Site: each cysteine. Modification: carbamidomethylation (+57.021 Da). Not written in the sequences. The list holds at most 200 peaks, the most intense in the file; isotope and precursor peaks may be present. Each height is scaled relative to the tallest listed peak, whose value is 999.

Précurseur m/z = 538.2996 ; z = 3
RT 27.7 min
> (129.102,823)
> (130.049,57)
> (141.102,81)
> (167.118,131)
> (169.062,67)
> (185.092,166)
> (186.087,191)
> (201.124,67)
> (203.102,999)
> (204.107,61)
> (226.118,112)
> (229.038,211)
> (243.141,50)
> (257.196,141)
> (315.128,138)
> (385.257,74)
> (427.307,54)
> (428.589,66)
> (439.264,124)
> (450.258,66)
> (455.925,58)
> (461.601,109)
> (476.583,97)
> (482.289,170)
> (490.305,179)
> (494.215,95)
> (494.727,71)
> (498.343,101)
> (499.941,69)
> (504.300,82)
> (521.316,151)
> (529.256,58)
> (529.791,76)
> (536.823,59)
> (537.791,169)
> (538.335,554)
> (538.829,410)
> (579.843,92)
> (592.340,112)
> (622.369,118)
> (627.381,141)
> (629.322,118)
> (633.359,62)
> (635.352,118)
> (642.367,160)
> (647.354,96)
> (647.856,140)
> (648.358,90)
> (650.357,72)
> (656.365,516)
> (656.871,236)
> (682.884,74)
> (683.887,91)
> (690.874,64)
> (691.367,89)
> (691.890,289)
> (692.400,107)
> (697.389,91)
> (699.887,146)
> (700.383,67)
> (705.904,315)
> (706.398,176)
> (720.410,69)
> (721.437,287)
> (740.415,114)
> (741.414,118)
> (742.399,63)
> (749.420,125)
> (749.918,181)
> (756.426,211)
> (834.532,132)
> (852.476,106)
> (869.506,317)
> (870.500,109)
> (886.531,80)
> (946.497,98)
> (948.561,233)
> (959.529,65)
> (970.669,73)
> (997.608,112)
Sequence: KKQIEELKGQEVSP (prob. 99%)
Calculated monoisotopic mass: 1611.8832 Da; Matched intensity: 46%; Protein match: Ubiquitin carboxyl-terminal hydrolase isozyme L1 (UCHL1, P09936); Location: 64-77; Taxon: Homo sapiens; Order not shown by the fragments: G9-E11
Annotated peaks:
ion	m/z
y2	203.102
b2	257.196
b2(2+)	129.102
b3	385.257
b4	498.343
b5	627.381
b6	756.426
b7	869.506
b8	997.608
b11(2+)	656.365
b12(2+)	705.904
b13(2+)	749.420
y2-H2O	185.092
b7-NH3	852.476
b8-H2O(2+)	490.305
b11-H2O(2+)	647.354
b11-NH3(2+)	647.856
b12-NH3(2+)	697.389
b13-H2O(2+)	740.415
internal GQ	186.087
internal GQE	315.128
y2+i	204.107
b11-NH3(2+)+i	648.358
b11(2+)+i	656.871
b13(2+)+i	749.918

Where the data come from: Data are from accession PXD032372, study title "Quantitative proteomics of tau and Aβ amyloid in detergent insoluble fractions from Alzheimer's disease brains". Species of origin: Homo sapiens. Recorded for this sample: material: frontal cortex; clinical group: Alzheimer's disease. The protein sample was treated with Lys-N for digestion. The measurements used Orbitrap Eclipse as the mass spectrometer and HCD for fragmentation.